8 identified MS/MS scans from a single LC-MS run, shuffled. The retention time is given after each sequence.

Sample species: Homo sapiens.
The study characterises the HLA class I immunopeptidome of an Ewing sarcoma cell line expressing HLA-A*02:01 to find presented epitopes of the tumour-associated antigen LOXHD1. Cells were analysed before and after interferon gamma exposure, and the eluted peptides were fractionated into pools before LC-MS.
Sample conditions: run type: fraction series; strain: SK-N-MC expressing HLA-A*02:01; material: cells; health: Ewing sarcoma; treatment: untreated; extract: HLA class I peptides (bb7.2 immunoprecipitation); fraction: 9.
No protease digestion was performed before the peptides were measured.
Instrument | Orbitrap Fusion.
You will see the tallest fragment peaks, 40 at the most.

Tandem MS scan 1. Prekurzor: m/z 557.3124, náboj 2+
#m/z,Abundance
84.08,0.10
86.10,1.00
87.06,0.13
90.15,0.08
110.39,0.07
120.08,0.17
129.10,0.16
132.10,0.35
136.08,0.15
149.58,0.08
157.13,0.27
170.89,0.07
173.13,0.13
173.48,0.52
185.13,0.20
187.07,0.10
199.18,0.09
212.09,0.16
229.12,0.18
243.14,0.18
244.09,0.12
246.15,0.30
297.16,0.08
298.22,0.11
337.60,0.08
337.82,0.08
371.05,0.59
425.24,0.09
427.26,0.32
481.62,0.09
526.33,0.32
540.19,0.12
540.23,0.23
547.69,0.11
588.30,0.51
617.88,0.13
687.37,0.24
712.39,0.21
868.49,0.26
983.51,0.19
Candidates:
1) ALIEVGEGVNL: 0.99
Peak identities: 86.10 Imm-L/I | 87.06 Imm-N | 132.10 y1 | 157.13 a2 | 185.13 b2 | 187.07 GE internal | 229.12 y2-NH3 | 243.14 IE internal | 244.09 GEG internal | 246.15 y2 | 298.22 b3 | 427.26 b4 | 526.33 b5 | 588.30 y6 | 687.37 y7 | 712.39 b7 | 868.49 b9
RT (min): 89.4

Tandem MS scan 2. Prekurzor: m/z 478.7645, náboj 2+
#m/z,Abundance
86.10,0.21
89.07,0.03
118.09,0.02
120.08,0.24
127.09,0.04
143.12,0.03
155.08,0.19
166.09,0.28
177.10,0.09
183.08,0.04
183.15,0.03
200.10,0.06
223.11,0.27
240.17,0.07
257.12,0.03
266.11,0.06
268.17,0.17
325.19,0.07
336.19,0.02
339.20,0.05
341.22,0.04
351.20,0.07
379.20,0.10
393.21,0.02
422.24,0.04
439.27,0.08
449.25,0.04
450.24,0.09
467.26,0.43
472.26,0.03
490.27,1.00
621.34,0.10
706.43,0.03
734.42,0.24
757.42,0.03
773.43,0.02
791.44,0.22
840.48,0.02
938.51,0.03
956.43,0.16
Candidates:
1) AQGPLPGLGF: 0.99
Peak identities: 86.10 Imm-L/I | 120.08 Imm-F | 127.09 GP-CO internal | 155.08 GP internal | 166.09 y1 | 183.08 b2-NH3 | 200.10 b2 | 223.11 y2 | 257.12 b3 | 268.17 GPL internal | 325.19 PGLG internal | 336.19 y3 | 393.21 y4 | 439.27 a5 | 449.25 b5-H2O | 450.24 b5-NH3 | 467.26 b5 | 490.27 y5 | 621.34 b7 | 706.43 a8 | 734.42 b8 | 757.42 y8 | 773.43 b9-H2O | 791.44 b9
RT (min): 92.9

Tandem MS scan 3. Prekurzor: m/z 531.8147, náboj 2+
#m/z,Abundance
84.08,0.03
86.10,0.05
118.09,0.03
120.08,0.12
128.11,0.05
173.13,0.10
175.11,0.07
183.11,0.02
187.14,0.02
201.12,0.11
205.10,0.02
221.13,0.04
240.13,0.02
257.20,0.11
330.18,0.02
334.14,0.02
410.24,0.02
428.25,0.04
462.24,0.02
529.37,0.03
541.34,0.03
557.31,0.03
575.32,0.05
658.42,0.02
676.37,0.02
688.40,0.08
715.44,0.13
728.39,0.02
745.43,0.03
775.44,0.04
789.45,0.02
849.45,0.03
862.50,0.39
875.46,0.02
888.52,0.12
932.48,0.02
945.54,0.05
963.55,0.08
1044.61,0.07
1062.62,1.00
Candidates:
1) VTFGEKLLGV: 0.99
Peak identities: 84.08 Imm-K-NH3 | 86.10 Imm-L/I | 118.09 y1 | 120.08 Imm-F | 173.13 a2 | 175.11 y2 | 183.11 b2-H2O | 201.12 b2 | 205.10 FG internal | 330.18 b3-H2O | 334.14 FGE internal | 428.25 GEKL internal | 462.24 FGEK internal | 529.37 y5 | 658.42 y6 | 715.44 y7 | 775.44 b7 | 862.50 y8 | 888.52 b8 | 945.54 b9 | 963.55 y9 | 1062.62 parent
Likely also present: TLLREDFGL, 2+, precursor 532.29. Ions: 728.39 b6 | 849.45 y7 | 875.46 b7 | 932.48 b8
RT (min): 78.0

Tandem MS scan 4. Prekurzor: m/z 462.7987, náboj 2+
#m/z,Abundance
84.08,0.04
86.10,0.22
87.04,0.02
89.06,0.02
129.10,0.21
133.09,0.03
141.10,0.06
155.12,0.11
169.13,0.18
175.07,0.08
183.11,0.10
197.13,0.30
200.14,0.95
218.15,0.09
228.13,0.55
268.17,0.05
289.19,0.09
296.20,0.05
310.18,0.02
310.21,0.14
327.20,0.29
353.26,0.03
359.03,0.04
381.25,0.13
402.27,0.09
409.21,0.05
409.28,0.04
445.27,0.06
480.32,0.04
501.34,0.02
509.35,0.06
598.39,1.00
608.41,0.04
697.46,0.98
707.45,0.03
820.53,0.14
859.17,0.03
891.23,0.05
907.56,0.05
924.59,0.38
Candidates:
1) NIVPVIAKA: 0.99
Peak identities: 84.08 Imm-K-NH3 | 86.10 Imm-L/I | 169.13 VP-CO internal | 197.13 VP internal | 200.14 a2 | 218.15 y2 | 228.13 b2 | 289.19 y3 | 296.20 VPV internal | 310.18 b3-NH3 | 310.21 IVP internal | 327.20 b3 | 381.25 PVIA internal | 402.27 y4 | 409.28 IVPV internal | 501.34 y5 | 509.35 PVIAK internal | 598.39 y6 | 697.46 y7 | 707.45 b7 | 924.59 parent
RT (min): 54.8

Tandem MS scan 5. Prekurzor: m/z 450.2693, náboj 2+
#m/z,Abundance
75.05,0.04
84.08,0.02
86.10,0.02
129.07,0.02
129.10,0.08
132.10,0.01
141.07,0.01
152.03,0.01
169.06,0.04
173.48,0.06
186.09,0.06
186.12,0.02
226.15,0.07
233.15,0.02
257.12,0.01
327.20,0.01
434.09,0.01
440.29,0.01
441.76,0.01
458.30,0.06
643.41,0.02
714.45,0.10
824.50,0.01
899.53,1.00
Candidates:
1) GQAGKPKTI: 0.99
Peak identities: 84.08 Imm-K-NH3 | 86.10 Imm-L/I | 132.10 y1 | 169.06 b2-NH3 | 186.09 b2 | 233.15 y2 | 257.12 b3 | 327.20 PKT internal | 440.29 y4-H2O | 458.30 y4 | 643.41 y6 | 714.45 y7 | 824.50 y8-H2O | 899.53 parent
RT (min): 19.3

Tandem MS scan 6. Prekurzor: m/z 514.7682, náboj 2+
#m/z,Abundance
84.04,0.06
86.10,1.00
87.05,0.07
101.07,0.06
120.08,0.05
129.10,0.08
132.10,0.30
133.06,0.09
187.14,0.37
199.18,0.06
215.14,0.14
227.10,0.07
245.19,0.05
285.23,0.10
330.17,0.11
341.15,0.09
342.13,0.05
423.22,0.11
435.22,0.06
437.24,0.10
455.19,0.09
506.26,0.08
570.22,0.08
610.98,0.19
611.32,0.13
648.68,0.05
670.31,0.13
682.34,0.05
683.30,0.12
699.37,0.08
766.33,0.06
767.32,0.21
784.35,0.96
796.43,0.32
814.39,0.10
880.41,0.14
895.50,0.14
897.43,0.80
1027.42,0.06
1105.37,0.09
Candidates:
1) TIDPENNLI: 0.99
Peak identities: 84.04 Imm-E-H2O | 86.10 Imm-L/I | 87.05 Imm-N | 132.10 y1 | 187.14 a2 | 215.14 b2 | 227.10 PE internal | 245.19 y2 | 330.17 b3 | 341.15 PEN internal | 342.13 DPE internal | 455.19 PENN internal | 506.26 parent-NH3 2+ | 670.31 b6 | 682.34 y6-NH3 | 699.37 y6 | 766.33 b7-H2O | 767.32 b7-NH3 | 784.35 b7 | 814.39 y7 | 880.41 b8-NH3 | 897.43 b8
RT (min): 72.0

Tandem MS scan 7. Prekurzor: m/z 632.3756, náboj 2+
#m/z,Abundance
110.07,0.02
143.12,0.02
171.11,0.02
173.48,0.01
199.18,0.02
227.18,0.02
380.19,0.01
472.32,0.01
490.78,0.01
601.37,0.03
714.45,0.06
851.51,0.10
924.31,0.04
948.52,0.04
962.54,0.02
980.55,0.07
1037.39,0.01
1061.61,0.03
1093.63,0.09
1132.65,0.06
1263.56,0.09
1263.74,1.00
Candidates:
1) AVIEHLERLAL: 0.99
Peak identities: 110.07 Imm-H | 143.12 a2 | 171.11 b2 | 380.19 IEH internal | 472.32 y4 | 490.78 y8 2+ | 601.37 y5 | 714.45 y6 | 851.51 y7 | 948.52 b8 | 962.54 y8-H2O | 980.55 y8 | 1061.61 b9 | 1093.63 y9 | 1132.65 b10 | 1263.74 parent
RT (min): 71.7

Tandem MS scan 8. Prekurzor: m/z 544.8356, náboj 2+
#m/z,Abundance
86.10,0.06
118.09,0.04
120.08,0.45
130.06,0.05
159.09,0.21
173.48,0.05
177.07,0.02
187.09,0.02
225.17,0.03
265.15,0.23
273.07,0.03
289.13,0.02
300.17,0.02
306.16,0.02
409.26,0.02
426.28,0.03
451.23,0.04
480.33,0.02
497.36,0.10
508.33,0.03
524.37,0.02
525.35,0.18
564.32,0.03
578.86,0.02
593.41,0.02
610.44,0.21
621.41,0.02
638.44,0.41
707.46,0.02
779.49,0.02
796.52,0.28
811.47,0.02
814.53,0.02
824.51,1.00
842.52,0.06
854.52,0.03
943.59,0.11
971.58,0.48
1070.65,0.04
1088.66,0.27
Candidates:
1) RLVGVLWFV: 0.99
Peak identities: 86.10 Imm-L/I | 118.09 y1 | 120.08 Imm-F | 159.09 Imm-W | 265.15 y2 | 300.17 LW internal | 409.26 b4-NH3 | 426.28 b4 | 451.23 y3 | 497.36 a5 | 508.33 b5-NH3 | 525.35 b5 | 564.32 y4 | 610.44 a6 | 621.41 b6-NH3 | 638.44 b6 | 796.52 a7 | 824.51 b7 | 943.59 a8 | 971.58 b8 | 1088.66 parent
RT (min): 108.7